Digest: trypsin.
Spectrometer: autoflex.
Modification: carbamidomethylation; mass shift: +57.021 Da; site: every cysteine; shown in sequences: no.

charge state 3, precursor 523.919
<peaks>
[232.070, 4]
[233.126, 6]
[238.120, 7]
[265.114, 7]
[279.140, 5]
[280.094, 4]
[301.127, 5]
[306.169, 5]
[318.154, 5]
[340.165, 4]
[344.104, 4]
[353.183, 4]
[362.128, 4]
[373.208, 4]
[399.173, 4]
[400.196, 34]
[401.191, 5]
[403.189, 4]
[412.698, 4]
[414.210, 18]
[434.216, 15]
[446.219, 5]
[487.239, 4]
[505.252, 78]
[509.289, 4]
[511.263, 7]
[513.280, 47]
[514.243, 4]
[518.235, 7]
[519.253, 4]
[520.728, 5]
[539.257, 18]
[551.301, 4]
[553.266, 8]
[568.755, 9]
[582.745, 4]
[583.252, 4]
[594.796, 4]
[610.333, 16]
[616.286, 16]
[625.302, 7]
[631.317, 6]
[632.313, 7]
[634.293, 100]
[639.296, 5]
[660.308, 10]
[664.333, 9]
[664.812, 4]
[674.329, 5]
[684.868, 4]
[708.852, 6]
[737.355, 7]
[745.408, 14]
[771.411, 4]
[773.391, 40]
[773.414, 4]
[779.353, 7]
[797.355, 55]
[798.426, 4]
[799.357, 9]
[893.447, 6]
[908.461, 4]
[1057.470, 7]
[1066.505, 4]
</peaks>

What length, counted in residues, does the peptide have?
12 amino acid residues.

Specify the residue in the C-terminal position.
Arginine (R).

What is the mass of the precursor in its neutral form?
The expression (m/z − 1.00728) × 3 evaluates to 1568.735 Da.

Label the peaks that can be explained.
mz,ion
434.216,y3
505.252,y4
634.293,y5
797.355,y6
1057.470,y8
400.196,b3
513.280,b4
610.333,b5
773.391,b6
487.239,y4-H2O
616.286,y5-H2O
779.353,y6-H2O
520.728,y8-NH3^2
301.127,int(YH)
414.210,int(YHL)
511.263,int(YHLP)

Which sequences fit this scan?
VYHLPYYEACVR
Assignment confidence: 0.99

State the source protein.
Mucin-6 (MUC6, Q6W4X9), residues 1076 to 1087.